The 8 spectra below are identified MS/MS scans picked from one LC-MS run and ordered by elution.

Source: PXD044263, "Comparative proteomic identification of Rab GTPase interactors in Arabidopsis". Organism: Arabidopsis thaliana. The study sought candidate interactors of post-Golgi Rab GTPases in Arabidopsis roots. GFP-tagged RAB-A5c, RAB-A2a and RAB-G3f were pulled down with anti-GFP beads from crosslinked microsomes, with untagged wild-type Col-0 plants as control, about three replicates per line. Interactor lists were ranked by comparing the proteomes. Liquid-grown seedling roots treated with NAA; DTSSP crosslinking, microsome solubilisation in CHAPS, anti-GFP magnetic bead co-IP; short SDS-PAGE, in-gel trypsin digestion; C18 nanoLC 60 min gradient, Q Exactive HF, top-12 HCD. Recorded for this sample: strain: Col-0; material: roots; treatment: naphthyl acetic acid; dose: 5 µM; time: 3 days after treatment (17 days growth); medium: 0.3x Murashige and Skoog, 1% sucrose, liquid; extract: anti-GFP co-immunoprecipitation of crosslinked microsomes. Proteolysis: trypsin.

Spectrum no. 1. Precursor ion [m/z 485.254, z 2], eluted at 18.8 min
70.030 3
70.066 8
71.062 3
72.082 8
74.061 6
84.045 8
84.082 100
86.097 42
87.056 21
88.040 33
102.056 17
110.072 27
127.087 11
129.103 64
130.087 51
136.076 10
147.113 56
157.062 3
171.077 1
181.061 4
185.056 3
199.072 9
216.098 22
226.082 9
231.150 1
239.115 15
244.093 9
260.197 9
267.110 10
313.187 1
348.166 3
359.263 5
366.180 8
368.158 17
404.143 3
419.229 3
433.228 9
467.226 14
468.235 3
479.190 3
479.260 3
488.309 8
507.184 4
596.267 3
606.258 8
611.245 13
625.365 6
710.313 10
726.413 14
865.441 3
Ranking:
* NETHEVIK	99%
Molecular formula: C41H68N12O15
Order not fixed by the main ion series: N1-E2
Marked peaks: V immonium at 72.082, T immonium at 74.061, E-18 immonium at 84.045, K-17 immonium at 84.082, L/I immonium at 86.097, a1 at 87.056, E immonium at 102.056, H immonium at 110.072, y1-18 at 129.103, y1-17 at 130.087, y1 at 147.113, a2 at 216.098, b2-18 at 226.082, int(TH) at 239.115, b2 at 244.093, y2 at 260.197, int(HE) at 267.110, y5^2 at 313.187, int(HEV-18) at 348.166, y3 at 359.263, int(HEV) at 366.180, int(ETH) at 368.158, y7-18^2 at 419.229, int(THEV) at 467.226, int(HEVI) at 479.260, y4 at 488.309, b5 at 611.245, y5 at 625.365, b6 at 710.313, y6 at 726.413

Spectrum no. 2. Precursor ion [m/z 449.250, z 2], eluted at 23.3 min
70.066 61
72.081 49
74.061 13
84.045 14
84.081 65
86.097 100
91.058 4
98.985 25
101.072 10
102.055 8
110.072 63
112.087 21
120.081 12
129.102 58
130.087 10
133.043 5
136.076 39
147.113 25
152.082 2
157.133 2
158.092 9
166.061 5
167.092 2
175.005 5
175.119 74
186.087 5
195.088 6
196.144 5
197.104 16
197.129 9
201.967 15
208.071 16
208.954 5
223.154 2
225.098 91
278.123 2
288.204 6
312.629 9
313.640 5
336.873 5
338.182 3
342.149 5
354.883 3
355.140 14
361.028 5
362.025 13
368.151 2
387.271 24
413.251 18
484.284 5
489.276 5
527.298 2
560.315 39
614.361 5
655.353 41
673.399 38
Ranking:
* SHLASLNR	95%
Molecular formula: C37H64N14O12
Order not fixed by the main ion series: S1-H2, S5-N7
Marked peaks: L/I immonium at 86.097, H immonium at 110.072, R-17 immonium at 112.087, y1-17 at 158.092, y1 at 175.119, a2 at 197.104, b2 at 225.098, b3 at 338.182, y4 at 489.276, y5 at 560.315, y6 at 673.399

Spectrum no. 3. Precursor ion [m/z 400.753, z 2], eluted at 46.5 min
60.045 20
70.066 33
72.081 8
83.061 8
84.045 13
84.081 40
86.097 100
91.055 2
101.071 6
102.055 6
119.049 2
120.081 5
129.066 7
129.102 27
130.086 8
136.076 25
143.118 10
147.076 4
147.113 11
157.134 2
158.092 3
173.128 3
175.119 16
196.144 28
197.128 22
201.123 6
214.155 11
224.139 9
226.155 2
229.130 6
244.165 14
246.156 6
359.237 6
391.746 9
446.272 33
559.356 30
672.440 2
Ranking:
* QLLSLAR	99%
Molecular formula: C35H65N11O10
Order not fixed by the main ion series: none
Marked peaks: S immonium at 60.045, Q-17 immonium at 84.045, L/I immonium at 86.097, a1 at 101.071, y1-17 at 158.092, int(LS-28) at 173.128, y1 at 175.119, int(LS) at 201.123, a2 at 214.155, b2-18 at 224.139, y2-17 at 229.130, y2 at 246.156, y3 at 359.237, precursor-18^2 at 391.746, y4 at 446.272, y5 at 559.356, y6 at 672.440

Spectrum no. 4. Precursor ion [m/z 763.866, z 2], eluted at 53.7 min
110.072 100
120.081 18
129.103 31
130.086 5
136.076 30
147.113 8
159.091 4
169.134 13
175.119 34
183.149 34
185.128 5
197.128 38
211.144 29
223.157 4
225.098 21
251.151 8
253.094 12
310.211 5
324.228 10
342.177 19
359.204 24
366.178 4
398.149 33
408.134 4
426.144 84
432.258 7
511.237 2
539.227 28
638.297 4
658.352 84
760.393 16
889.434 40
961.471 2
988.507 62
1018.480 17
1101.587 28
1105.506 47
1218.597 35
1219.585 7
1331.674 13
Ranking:
* [Acetyl]-MDHLVETNSVPSR	99%
Molecular formula: C63H103N19O23S
Order not fixed by the main ion series: M1-H3, T7-V10, P11-S12
Marked peaks: H immonium at 110.072, int(VP-28) at 169.134, y1 at 175.119, int(VP) at 197.128, int(DH-28) at 225.098, int(HL) at 251.151, int(DH) at 253.094, y3-17 at 342.177, y3 at 359.204, int(DHL) at 366.178, a3 at 398.149, b3-18 at 408.134, b3 at 426.144, a4 at 511.237, b4 at 539.227, b5 at 638.297, y7 at 760.393, y8 at 889.434, y9 at 988.507, y10 at 1101.587

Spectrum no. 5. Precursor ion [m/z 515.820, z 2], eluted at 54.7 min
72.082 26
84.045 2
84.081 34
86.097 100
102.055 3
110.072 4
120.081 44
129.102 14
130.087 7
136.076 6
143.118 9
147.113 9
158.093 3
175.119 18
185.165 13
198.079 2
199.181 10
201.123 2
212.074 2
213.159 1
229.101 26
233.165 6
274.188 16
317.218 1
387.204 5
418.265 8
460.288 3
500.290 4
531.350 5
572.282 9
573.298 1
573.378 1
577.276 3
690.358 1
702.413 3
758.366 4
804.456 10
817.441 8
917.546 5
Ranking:
* IIC[Carbamidomethyl]LIASIK	99%
Molecular formula: C47H87N11O12S
Order not fixed by the main ion series: A6-I8
Marked peaks: K-17 immonium at 84.081, L/I immonium at 86.097, y1-18 at 129.102, y1-17 at 130.087, y1 at 147.113, a2 at 199.181, y4-17^2 at 201.123, b3 at 387.204, y4 at 418.265, b4 at 500.290, y5 at 531.350, y7 at 804.456, y8 at 917.546

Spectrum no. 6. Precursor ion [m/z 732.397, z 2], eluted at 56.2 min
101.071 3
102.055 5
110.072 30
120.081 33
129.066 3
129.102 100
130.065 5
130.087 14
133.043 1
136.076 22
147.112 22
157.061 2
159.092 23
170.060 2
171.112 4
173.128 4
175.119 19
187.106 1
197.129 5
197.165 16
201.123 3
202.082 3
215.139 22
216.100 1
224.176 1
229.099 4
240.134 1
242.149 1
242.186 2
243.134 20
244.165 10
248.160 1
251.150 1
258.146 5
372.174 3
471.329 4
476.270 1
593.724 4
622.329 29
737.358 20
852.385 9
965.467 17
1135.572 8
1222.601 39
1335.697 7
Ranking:
* KISGILDDGSVGFR	99%
Molecular formula: C64H106N18O21
Order not fixed by the main ion series: G4-I5, G9-F13
Marked peaks: F immonium at 120.081, y1 at 175.119, b2-18 at 224.176, int(ISG-18) at 240.134, b2 at 242.186, int(ISG) at 258.146, y6 at 622.329, y7 at 737.358, y8 at 852.385, y9 at 965.467, y11 at 1135.572, y12 at 1222.601, y13 at 1335.697

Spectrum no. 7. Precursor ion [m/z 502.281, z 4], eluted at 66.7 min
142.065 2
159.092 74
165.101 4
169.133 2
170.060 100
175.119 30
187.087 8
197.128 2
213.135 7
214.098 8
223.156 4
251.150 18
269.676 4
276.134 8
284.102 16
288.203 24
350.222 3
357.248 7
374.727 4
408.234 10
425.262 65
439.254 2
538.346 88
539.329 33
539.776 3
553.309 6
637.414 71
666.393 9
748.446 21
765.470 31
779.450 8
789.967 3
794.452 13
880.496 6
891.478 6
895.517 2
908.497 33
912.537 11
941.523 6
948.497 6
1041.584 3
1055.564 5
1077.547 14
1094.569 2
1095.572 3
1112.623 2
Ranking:
* WNQIRPVAEFQVLHLR	99%
Molecular formula: C93H144N28O22
Order not fixed by the main ion series: W1-V7
Marked peaks: W immonium at 159.092, int(PV-28) at 169.133, y1 at 175.119, int(PV) at 197.128, y3^2 at 213.135, int(LH-28) at 223.156, int(LH) at 251.150, y4^2 at 269.676, int(FQ) at 276.134, b2-17 at 284.102, y2 at 288.203, y6-17^2 at 374.727, y3-17 at 408.234, y3 at 425.262, y4 at 538.346, y5 at 637.414, y6-17 at 748.446, y6 at 765.470, y7-17 at 895.517, y7 at 912.537, b8-17 at 948.497, y8 at 1041.584, b9-17 at 1077.547, b9 at 1094.569, y9 at 1112.623

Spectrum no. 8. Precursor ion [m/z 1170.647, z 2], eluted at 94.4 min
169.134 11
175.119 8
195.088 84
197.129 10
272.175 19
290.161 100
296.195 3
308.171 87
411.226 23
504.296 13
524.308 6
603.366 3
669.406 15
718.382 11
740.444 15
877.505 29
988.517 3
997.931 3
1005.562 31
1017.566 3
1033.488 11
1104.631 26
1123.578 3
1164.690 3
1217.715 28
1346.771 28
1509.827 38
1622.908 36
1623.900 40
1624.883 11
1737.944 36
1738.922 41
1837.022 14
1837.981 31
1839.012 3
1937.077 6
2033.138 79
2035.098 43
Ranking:
* HGLPVVDLYELVQHAGNILPR	99%
Molecular formula: C107H170N30O29
Order not fixed by the main ion series: H1-G2, P4-V5, G16-L19
Marked peaks: int(PV-28) at 169.134, y1 at 175.119, b2 at 195.088, int(PV) at 197.129, y2 at 272.175, b3-18 at 290.161, int(PVV) at 296.195, b3 at 308.171, int(PVVD) at 411.226, b5 at 504.296, int(PVVDL) at 524.308, b6 at 603.366, y6 at 669.406, b7 at 718.382, y7 at 740.444, y8 at 877.505, y9 at 1005.562, y10 at 1104.631, b10 at 1123.578, y11 at 1217.715, y12 at 1346.771, y13 at 1509.827, y14 at 1622.908, y14 13C at 1623.900, y15 at 1737.944, y16 at 1837.022, y18 at 2033.138